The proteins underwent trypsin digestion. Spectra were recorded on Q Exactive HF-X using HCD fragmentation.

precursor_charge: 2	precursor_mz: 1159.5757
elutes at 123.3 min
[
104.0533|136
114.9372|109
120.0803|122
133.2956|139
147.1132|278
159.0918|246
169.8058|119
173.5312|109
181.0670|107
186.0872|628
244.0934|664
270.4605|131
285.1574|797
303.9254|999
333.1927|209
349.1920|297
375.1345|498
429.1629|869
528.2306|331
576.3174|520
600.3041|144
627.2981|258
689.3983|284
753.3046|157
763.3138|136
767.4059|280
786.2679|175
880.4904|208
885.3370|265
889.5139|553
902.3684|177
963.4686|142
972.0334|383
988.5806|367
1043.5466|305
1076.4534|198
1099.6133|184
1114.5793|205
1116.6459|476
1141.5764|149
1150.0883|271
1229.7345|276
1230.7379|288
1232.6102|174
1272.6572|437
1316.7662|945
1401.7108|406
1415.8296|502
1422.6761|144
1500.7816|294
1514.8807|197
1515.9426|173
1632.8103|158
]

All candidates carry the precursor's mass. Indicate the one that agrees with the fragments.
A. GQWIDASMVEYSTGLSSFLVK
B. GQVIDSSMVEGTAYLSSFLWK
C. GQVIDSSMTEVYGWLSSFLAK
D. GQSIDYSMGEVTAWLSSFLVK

GQVIDSSMVEGTAYLSSFLWK, listed as B. Matched b and y ion counts: 2 for A, 12 for B, 5 for C and 3 for D.

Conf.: very strong, 99%
Identified fragments: y_1 at 147.1132, y_2 at 333.1927, y_6 at 767.4059, y_7 at 880.4904, y_8 at 1043.5466, y_9 at 1114.5793, y_11 at 1272.6572, y_12 at 1401.7108, y_13 at 1500.7816, b_2 at 186.0872, b_3 at 285.1574, b_6 at 600.3041, y_4-17 at 576.3174, Imm-M at 104.0533, Imm-F at 120.0803, Imm-W at 159.0918